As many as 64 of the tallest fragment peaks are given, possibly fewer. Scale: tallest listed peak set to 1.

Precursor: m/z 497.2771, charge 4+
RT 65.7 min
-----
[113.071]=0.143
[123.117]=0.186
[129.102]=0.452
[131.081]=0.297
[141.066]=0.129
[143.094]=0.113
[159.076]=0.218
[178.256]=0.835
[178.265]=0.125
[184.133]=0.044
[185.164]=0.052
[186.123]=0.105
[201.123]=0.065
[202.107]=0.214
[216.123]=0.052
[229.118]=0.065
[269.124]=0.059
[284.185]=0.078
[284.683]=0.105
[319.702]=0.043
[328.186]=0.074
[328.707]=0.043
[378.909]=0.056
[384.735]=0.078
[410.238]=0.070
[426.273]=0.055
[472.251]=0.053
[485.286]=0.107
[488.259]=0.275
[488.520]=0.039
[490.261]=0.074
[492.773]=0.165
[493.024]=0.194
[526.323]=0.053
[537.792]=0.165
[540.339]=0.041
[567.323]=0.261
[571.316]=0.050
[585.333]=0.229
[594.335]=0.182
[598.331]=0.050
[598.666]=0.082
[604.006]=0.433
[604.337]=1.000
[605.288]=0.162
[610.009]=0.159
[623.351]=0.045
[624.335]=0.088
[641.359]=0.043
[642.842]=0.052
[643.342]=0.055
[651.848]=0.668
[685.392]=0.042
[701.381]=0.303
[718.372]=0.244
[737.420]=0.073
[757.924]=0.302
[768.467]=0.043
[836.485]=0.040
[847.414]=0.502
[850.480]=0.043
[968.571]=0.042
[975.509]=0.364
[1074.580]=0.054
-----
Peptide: GTQGKIVDLVKELDRDTV (confidence 99%)
Mods: none | Mass error: -0.0 ppm | Bond coverage: 12 of 17 | Protein match: Alpha-1-antitrypsin (SERPINA1, P01009) | Taxon: Homo sapiens | Residues the ladder does not order: G1-T2, G4-K5, R15-V18
Peak labels: 490.261 y4; 605.288 y5; 718.372 y6; 847.414 y7; 975.509 y8; 488.259 y8(2+); 1074.580 y9; 537.792 y9(2+); 594.335 y10(2+); 651.848 y11(2+); 701.381 y12(2+); 757.924 y13(2+); 850.480 y15(2+); 567.323 y15(3+); 610.009 y16(3+); 159.076 b2; 472.251 b5; 585.333 b6; 201.123 y2-H2O; 642.842 y11-H2O(2+); 141.066 b2-H2O; 269.124 b3-H2O; 131.081 a2; 492.773 prec-H2O(4+); 493.024 prec-NH3(4+); 186.123 int(GK); 229.118 int(DL); 328.186 int(IVD); 643.342 y11-H2O(2+) M+1

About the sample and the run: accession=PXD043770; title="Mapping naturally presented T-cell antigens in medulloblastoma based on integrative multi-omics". The material is from Homo sapiens. Sample details: material: brain tumor tissue; clinical group: medulloblastoma; extract: HLA class II immunoprecipitation (Tü39 and L243). The analysis was done without digesting the sample with a protease. The spectra come from Orbitrap Fusion Lumos, and fragmentation was by HCD.